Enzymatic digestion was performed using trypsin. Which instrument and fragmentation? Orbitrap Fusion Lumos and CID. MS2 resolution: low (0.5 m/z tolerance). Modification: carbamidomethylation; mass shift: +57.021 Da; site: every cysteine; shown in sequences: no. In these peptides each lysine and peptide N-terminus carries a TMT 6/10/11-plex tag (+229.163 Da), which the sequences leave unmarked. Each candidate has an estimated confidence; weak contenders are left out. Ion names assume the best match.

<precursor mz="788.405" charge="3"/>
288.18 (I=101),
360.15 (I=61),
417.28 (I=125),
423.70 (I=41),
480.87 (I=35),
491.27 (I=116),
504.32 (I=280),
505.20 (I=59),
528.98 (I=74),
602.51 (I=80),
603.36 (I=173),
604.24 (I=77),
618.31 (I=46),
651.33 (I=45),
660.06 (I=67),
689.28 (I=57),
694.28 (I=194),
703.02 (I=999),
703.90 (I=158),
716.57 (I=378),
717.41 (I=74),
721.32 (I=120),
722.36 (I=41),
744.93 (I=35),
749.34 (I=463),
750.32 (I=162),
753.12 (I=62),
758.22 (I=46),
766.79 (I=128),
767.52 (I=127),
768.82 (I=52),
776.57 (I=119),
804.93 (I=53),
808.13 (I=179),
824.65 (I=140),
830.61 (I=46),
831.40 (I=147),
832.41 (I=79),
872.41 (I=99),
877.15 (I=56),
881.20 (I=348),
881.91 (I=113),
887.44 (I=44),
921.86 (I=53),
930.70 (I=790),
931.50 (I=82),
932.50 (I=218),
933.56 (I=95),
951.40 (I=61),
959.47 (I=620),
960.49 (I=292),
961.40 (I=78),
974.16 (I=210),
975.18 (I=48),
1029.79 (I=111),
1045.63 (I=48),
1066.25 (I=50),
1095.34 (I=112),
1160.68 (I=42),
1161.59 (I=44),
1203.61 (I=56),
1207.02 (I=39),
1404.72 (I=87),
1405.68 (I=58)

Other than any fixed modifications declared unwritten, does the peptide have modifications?
No, none to report.

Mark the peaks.
* 288.18 = y2
* 417.28 = y3
* 504.32 = y4
* 603.36 = y5
* 831.40 = y7
* 932.50 = y8
* 1045.63 = y9
* 1160.68 = y10
* 1404.72 = y12
* 703.02 = y12++
* 808.13 = y14++
* 618.31 = b4
* 749.34 = b5
* 959.47 = b7
* 1203.61 = b9
* 602.51 = b9++
* 660.06 = b10++
* 766.79 = b12++
* 824.65 = b13++
* 881.20 = b14++
* 930.70 = b15++
* 974.16 = b16++
* 1095.34 = b18++
* 1029.79 = b17-H2O++
* 721.32 = a5
* 716.57 = b11++ or y6
* 872.41 = b14-H2O++ or b14-NH3++
* 505.20 = y4 iso1
* 604.24 = y5 iso1
* 750.32 = b5 iso1
* 832.41 = y7 iso1
* 933.56 = y8 iso1
* 960.49 = b7 iso1
* 1405.68 = y12 iso1

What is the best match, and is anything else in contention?
* DDASMPLPFDLTDIVSELR | very high

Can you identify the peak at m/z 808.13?
m/z 808.13 is identified as y14++, representing the last 14 residues (PLPFDLTDIVSELR), charge 2+.

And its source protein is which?
Alpha-ketoglutarate-dependent dioxygenase FTO (FTO, Q9C0B1), residues 479 to 497.

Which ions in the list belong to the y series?
y2, y3, y4, y5, y7, y8, y9, y10, y12 and y14.

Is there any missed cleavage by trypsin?
Missed cleavages: none.